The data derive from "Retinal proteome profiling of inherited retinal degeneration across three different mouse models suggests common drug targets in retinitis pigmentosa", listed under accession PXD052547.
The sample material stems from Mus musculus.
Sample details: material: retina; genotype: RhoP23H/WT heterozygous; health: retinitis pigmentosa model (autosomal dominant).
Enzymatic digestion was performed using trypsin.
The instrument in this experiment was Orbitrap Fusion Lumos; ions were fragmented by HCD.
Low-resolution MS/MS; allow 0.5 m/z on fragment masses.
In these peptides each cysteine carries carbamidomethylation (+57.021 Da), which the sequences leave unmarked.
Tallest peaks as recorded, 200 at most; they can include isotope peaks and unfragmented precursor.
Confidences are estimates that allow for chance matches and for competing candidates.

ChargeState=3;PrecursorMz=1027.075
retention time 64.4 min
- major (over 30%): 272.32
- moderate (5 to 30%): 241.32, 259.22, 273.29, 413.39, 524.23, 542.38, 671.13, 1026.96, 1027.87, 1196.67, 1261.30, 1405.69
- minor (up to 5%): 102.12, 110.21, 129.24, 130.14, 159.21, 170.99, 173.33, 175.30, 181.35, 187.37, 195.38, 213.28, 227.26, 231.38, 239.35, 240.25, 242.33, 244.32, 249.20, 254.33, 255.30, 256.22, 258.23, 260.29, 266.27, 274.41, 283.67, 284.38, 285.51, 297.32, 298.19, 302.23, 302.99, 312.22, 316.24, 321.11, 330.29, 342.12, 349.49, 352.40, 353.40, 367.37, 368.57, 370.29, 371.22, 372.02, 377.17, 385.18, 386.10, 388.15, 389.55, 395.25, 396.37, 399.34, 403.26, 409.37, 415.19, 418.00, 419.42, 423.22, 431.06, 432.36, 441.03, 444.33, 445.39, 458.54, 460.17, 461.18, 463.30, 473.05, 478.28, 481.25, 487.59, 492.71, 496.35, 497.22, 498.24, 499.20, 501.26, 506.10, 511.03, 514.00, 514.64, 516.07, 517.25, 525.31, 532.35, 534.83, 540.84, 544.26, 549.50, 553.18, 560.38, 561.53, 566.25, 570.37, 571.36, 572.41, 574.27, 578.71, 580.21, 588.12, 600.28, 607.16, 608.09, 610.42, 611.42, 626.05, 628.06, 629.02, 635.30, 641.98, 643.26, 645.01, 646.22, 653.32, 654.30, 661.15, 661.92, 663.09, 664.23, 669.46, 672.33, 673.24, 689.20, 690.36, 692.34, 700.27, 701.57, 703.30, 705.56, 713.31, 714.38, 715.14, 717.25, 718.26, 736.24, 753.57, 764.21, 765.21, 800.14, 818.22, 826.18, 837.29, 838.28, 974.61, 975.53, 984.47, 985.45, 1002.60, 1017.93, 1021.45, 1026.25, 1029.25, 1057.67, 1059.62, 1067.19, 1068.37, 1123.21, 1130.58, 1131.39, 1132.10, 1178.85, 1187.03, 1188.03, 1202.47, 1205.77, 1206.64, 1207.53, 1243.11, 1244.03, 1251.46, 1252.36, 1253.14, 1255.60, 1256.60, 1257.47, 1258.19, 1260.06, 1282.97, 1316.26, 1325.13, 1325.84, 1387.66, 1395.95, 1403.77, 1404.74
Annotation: 175.30 = y1 +R, 272.32 = y2 +P, 572.41 = y5 +QGD, 1067.19 = y18^2, 560.38 = b5, 689.20 = b6 +E, 1405.69 = b12, 1404.74 = b24^2, 255.30 = y2-NH3, 370.29 = y3-NH3, 413.39 = b4-H2O, 542.38 = b5-H2O, 102.12 = a1, 671.13 = b6-H2O or y11^2, 371.22 = y3-NH3 iso1, 561.53 = b5 iso1, 690.36 = b6 iso1
Top hit: EN(+0.98)GEEEEEEEAEFGEEDLFHQQGDPR
Estimated confidence: fairly confident, 95%
Runners-up: n/a
Theoretical neutral mass: 3078.2123 Da | Bond coverage: 7 of 25 | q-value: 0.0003 | Protein's organism: Mus musculus | Residues the ladder does not order: E1-E5, E9-E12, F13-Q21, Q22-D24